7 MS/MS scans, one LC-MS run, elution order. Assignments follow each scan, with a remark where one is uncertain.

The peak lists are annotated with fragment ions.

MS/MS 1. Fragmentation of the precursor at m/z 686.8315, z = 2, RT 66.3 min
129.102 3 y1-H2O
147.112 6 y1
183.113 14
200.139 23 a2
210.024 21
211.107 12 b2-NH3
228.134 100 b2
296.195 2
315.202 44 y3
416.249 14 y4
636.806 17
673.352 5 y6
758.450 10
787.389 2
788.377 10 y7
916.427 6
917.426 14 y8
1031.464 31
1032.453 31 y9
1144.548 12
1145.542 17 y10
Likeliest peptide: LNIDEN(deam)QETPAK (prob. 95%)
Precursor error: -2.4 ppm
Source protein: Thioredoxin (trxA, Q88CG6)
Position in protein: 60-71
Protein's organism: Pseudomonas putida

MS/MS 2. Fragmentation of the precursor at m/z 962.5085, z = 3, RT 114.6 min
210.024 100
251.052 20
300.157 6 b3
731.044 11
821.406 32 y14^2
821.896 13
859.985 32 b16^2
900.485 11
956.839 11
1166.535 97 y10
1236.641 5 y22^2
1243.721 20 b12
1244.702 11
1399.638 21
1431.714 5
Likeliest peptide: ADLIGPGKHQLIPLHQPQTDTYQSAR selected as M+1 (prob. 60%)

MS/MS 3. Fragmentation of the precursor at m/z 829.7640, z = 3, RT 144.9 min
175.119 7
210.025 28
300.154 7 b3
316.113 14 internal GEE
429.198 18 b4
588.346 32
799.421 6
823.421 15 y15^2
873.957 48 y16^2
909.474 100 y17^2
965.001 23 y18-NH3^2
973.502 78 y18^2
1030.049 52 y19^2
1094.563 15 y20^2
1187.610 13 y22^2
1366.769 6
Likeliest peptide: LGEELQATTQ(deam)AGERPILTC(cam)SALK (prob. 70%)

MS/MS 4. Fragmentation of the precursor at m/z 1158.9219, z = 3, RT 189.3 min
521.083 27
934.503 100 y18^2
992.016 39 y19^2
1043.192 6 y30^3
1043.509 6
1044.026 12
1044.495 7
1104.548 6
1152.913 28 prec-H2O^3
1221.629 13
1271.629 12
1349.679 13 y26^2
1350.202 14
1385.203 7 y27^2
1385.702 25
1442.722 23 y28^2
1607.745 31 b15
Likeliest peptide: LSFDKDAGTVTLEDN(deam)GIGMSREDVIAHLGTIAK (prob. 60%)

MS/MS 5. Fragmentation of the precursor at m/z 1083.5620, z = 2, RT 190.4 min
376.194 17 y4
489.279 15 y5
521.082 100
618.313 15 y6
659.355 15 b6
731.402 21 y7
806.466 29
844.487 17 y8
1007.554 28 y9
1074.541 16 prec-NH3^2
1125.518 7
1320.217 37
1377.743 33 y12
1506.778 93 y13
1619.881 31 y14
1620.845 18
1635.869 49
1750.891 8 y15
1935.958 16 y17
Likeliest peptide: TKGQMIEEQLYILELSGGR selected as M+1 (prob. 99%)
Source protein: ATPase AAA-type core domain-containing protein (PP_0640, Q88Q58)
Position in protein: 73-91
Protein's organism: Pseudomonas putida

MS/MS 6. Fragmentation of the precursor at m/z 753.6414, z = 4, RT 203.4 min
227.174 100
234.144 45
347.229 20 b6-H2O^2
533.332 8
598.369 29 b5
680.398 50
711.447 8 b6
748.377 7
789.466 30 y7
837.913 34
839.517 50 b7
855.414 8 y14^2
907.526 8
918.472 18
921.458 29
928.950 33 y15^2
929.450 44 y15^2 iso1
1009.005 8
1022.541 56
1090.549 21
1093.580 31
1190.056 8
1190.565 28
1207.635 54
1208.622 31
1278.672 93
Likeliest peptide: LRTQVLQWQFFEQYSHEPYIAVAR selected as M+2 (prob. 90%)
Source protein: Glutathione S-transferase family protein (PP_1821, Q88LV6)
Position in protein: 87-110
Protein's organism: Pseudomonas putida

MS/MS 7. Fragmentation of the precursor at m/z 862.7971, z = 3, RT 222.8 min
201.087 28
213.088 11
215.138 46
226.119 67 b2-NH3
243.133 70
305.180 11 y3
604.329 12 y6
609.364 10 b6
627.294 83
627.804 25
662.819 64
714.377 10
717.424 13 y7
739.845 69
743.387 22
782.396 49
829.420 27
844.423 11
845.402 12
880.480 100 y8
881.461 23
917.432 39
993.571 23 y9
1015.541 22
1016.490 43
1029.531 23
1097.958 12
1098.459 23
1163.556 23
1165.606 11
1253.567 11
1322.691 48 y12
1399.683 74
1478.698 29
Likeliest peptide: NKPVAVVGGGNTAVEEALYLAN(deam)IASK (prob. 85%)
Precursor error: -0.2 ppm
Source protein: Thioredoxin reductase (trxB, Q88PR2)
Position in protein: 146-171
Protein's organism: Pseudomonas putida

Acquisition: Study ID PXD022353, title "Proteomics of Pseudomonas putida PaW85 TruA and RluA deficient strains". Source organism: Pseudomonas putida KT2440. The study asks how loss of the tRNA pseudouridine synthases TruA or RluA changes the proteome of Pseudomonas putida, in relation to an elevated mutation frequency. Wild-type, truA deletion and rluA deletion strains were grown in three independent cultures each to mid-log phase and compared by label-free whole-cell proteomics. Recorded for this sample: strain: PaW85 (KT2440 isogenic); material: whole cells; genotype: wild type; medium: M9 glucose + casamino acids; time: mid-log phase. Protease for the digest: trypsin. The experiment used LTQ Orbitrap XL as its mass spectrometer.